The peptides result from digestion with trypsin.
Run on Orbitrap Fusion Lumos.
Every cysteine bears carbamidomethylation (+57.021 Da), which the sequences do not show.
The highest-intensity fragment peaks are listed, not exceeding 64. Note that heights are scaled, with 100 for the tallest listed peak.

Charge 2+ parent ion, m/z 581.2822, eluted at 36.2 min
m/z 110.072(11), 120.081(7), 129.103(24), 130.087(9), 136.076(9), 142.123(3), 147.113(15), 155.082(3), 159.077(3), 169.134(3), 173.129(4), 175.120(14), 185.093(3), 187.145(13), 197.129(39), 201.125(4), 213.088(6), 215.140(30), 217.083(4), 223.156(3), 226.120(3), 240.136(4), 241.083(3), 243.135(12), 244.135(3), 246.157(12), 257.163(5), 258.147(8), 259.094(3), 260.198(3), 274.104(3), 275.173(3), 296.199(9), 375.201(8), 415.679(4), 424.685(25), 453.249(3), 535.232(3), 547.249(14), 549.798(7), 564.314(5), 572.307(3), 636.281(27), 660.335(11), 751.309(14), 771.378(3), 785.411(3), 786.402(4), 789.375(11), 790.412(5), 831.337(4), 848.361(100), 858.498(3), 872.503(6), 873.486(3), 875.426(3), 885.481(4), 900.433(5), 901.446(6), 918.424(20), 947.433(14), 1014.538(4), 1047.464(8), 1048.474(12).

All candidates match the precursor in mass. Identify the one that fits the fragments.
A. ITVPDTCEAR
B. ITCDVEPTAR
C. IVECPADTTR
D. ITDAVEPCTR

A, i.e. ITVPDTCEAR.

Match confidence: secure, 99%
Assigned peaks: 175.12 -> y1 | 246.16 -> y2 | 375.20 -> y3 | 535.23 -> y4 | 636.28 -> y5 | 751.31 -> y6 | 848.36 -> y7 | 424.69 -> y7 2+ | 947.43 -> y8 | 1048.47 -> y9 | 215.14 -> b2 | 831.34 -> y7-NH3 | 415.68 -> y7-H2O 2+ | 197.13 -> b2-H2O | 296.20 -> b3-H2O | 187.15 -> a2 | 173.13 -> internal-TV-CO | 185.09 -> internal-PD-CO | 201.13 -> internal-TV | 213.09 -> internal-PD | 217.08 -> internal-DT